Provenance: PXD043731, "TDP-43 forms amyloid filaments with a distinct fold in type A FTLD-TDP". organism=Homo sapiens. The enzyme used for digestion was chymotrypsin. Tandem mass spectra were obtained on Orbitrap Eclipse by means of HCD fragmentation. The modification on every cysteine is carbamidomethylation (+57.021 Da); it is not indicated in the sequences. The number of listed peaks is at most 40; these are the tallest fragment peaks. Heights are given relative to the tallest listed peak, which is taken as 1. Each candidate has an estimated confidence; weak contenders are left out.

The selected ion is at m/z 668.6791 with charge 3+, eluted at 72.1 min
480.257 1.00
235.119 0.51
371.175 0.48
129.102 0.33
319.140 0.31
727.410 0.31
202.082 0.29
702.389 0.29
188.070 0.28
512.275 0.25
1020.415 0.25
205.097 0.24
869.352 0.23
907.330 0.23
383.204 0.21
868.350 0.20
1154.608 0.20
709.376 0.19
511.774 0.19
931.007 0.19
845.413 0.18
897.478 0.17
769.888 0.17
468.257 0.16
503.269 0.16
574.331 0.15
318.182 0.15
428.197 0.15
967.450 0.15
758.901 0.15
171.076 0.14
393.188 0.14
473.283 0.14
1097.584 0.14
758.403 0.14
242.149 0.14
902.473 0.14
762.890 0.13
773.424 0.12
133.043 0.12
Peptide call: CPLGPALVTKDSVADPHNL
P(correct): 90%
Calculated mass: 2003.0146 Da | Explained intensity: 27% | Neutral mass: 2003.015 Da | Order taken from the database: C1-L3, P5-L7, V8-K10, D11-D15, H17-L19
Fragment annotation:
- 383.204: y3
- 480.257: y4
- 967.450: y9
- 371.175: b3
- 428.197: b4
- 709.376: b7
- 762.890: b15(2+)
- 133.043: a1